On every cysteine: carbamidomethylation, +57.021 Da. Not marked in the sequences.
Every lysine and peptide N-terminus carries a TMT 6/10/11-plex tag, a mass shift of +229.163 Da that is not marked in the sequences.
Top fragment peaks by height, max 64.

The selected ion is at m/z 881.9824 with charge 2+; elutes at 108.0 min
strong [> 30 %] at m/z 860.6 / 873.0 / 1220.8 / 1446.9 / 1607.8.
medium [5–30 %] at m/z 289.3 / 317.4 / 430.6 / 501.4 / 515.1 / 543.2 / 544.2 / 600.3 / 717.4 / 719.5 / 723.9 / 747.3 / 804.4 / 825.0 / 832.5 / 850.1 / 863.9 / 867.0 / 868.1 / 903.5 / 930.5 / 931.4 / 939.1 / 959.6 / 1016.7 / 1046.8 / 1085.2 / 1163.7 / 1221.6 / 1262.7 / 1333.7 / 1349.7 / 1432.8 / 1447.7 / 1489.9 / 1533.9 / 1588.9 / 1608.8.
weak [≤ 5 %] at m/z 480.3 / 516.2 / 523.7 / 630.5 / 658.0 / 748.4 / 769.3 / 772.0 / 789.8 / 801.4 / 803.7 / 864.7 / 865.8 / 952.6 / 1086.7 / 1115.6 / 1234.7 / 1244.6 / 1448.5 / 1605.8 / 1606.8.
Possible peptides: {"SPEGFLVSSEAVGVR": 0.99}
PTMs: only the fixed ones
Molecular formula: C75[13C]4H128N19[15N]O25
Monoisotopic mass: 1761.9464 Da
Precursor mass error: +2.2 ppm
Intensity explained: 73%
Cleavages seen: 14 of 14
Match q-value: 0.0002
Organism: Paratrimastix pyriformis
Neutral mass: 1761.950 Da
Peaks accounted for:
y(4) 430.6
y(5) 501.4
y(6) 630.5
y(7) 717.4
y(8) 804.4
y(9) 903.5
y(10) 1016.7
y(11) 1163.7
y(12) 1220.8
y(13) 1349.7
y(14) 1446.9
y(14)^2 723.9
b(1) 317.4
b(3) 543.2
b(4) 600.3
b(5) 747.3
b(6) 860.6
b(7) 959.6
b(8) 1046.8
b(10) 1262.7
b(11) 1333.7
b(12) 1432.8
b(13) 1489.9
b(14) 1588.9
b(9)-H2O 1115.6
b(10)-H2O 1244.6
a(1) 289.3
a(5) 719.5
a(6) 832.5
a(10) 1234.7
precursor-H2O^2 873.0
b(3)+i 544.2
b(5)+i 748.4
y(14)+i 1447.7

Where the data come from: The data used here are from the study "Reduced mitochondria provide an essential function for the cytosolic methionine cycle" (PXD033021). Species sampled: Paratrimastix pyriformis. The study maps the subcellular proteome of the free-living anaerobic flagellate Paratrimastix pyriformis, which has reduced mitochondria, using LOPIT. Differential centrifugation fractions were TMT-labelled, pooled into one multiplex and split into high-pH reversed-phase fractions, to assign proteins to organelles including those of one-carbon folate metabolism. The sample: material: cells; tmt channels: differential centrifugation subcellular fractions (LOPIT). Proteolysis was carried out with trypsin. Instrument: Orbitrap Fusion, CID. Expect fragment mass errors of up to 0.5 m/z.